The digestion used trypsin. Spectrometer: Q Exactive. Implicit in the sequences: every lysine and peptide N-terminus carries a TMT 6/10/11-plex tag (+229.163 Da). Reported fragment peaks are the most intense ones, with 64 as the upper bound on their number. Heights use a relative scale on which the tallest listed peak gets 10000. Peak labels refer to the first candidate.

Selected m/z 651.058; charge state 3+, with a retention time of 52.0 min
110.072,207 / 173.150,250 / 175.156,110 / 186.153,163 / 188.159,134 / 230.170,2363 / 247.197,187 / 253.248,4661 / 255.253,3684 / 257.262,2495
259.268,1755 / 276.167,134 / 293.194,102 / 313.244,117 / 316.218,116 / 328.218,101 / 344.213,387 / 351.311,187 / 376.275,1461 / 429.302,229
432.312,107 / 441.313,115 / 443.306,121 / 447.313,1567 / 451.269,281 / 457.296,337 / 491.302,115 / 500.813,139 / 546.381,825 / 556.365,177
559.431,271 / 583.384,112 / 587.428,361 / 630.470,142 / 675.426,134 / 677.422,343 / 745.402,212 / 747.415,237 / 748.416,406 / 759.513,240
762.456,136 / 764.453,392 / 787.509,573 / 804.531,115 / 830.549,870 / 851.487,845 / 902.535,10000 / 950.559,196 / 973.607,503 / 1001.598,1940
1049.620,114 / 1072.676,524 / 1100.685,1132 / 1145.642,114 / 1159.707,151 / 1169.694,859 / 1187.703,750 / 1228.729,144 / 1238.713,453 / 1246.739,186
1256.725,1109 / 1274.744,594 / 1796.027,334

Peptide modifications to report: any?
No, none.

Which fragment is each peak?
y1 = 376.275; y2 = 447.313; y3 = 546.381; y4 = 677.422; y5 = 764.453; y6 = 851.487; y7 = 950.559; y8 = 1049.620; b1 = 587.428; b3 = 787.509; b4 = 902.535; b5 = 1001.598; b7 = 1187.703; b8 = 1274.744; y2-H2O = 429.302; b7-H2O = 1169.694; b8-H2O = 1256.725; a1 = 559.431; a2 = 630.470; a3 = 759.513; a5 = 973.607; a7 = 1159.707; a8 = 1246.739; whole tag = 230.170

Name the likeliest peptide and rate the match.
KAEDVVSSMVAK
Match confidence: very strong, 99%
Runners-up: none in contention

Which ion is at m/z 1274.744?
The ion b8 gives the peak at m/z 1274.744; it corresponds to the first 8 residues (KAEDVVSS), charge 1+.

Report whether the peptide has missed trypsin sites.
missed=1; after K1.

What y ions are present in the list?
y1, y2, y3, y4, y5, y6, y7 and y8.